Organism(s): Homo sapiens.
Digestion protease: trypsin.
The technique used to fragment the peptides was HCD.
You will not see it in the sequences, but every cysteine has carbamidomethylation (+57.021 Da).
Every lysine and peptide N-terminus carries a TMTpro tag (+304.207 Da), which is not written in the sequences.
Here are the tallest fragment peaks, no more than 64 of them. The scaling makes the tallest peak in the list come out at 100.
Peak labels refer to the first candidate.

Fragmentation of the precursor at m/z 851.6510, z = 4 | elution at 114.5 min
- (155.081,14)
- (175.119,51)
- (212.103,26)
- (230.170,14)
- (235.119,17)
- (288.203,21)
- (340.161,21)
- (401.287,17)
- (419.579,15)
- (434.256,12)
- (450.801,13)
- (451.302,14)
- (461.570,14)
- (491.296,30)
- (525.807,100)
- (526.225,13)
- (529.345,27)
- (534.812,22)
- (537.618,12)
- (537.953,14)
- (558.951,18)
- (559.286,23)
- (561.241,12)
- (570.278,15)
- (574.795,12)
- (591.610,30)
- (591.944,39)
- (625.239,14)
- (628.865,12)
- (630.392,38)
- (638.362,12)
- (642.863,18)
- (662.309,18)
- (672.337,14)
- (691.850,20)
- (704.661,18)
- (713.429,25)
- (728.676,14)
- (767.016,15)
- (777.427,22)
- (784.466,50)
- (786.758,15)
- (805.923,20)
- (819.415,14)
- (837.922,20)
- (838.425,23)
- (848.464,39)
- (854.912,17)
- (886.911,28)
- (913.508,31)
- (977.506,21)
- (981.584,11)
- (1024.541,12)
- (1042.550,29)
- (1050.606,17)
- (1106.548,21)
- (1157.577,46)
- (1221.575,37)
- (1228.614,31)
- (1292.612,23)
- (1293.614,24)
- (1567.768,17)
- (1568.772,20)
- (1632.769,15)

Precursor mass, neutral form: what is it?
Neutral mass: 3402.575 Da; formula: (m/z − 1.00728) × 4.

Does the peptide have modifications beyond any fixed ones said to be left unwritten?
Yes, the peptide has phosphorylation on S4, oxidation on M7 and oxidation on M18.

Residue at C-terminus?
Arginine, written R.

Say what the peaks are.
175.119 = y1 +R | 288.203 = y2 +I | 401.287 = y3 +I | 529.345 = y4 +Q | 630.392 = y5 +T | 777.427 = y6 +M[+15.9949] | 848.464 = y7 +A | 977.506 = y8 +E | 1106.548 = y9 +E | 1221.575 = y10 +D | 1292.612 = y11 +A | 434.256 = b1 +E | 981.584 = b3 +KD | 491.296 = b3(2+) | 574.795 = b4(2+) +S[+79.9663] | 691.850 = b6(2+) +PH | 461.570 = b6(3+) | 886.911 = b9(2+) +M[+15.9949]QD | 591.610 = b9(3+) | 704.661 = b12(3+) +PNQ | 713.429 = y6-CH4SO | 784.466 = y7-CH4SO | 913.508 = y8-CH4SO | 1042.550 = y9-CH4SO | 1157.577 = y10-CH4SO | 1567.768 = y14-CH4SO | 1050.606 = b4-H3PO4 | 525.807 = b4-H3PO4(2+) | 1228.614 = b5-NH3 | 642.863 = b6-H3PO4(2+) | 837.922 = b9-H3PO4(2+) | 212.103 = internal-PN | 235.119 = internal-PH | 340.161 = internal-PNQ | 526.225 = internal-PNQAD | 625.239 = internal-PHM[+15.9949]QD | 591.944 = b9(3+) 13C | 838.425 = b9-H3PO4(2+) 13C | 1293.614 = y11 13C | 1568.772 = y14-CH4SO 13C

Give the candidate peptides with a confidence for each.
EKDS[+79.9663]PHM[+15.9949]QDPNQADEEAM[+15.9949]TQIIR (very strong)

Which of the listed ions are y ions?
y1, y2, y3, y4, y5, y6, y7, y8, y9, y10 and y11.

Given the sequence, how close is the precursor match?
Since the calculated m/z is 851.6502, the error works out to +0.9 ppm.